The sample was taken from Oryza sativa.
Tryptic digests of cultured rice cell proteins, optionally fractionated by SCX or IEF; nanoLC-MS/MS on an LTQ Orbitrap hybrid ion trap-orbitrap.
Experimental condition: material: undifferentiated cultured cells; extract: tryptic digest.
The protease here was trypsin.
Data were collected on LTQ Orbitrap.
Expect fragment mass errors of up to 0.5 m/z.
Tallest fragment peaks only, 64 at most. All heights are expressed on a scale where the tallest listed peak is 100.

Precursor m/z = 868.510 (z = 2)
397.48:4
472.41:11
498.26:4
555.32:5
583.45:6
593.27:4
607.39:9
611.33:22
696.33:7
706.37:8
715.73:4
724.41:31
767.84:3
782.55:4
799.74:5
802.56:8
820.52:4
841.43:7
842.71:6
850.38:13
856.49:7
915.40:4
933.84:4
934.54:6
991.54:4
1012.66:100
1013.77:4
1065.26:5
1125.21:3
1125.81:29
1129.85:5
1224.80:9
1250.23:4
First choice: LGILDVLPLGC[Carbamidomethyl]LPISR
Posterior probability: 0.99
Modifications: carbamidomethylation on C11
Chemical formula: C79H138N20O21S
Calculated monoisotopic mass: 1735.0066 Da
Matched intensity: 71%
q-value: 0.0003
Neutral mass: 1735.005 Da
Residues whose order the peaks leave open: L1-L4, C11-L12, P13-R16
Annotated peaks: y4 472.41; y7 802.56; y8 915.40; y9 1012.66; y10 1125.81; y11 1224.80; b4 397.48; b6 611.33; b7 724.41; b9 934.54; b10 991.54; b6-H2O 593.27; b7-H2O 706.37; a6 583.45; y9 13C 1013.77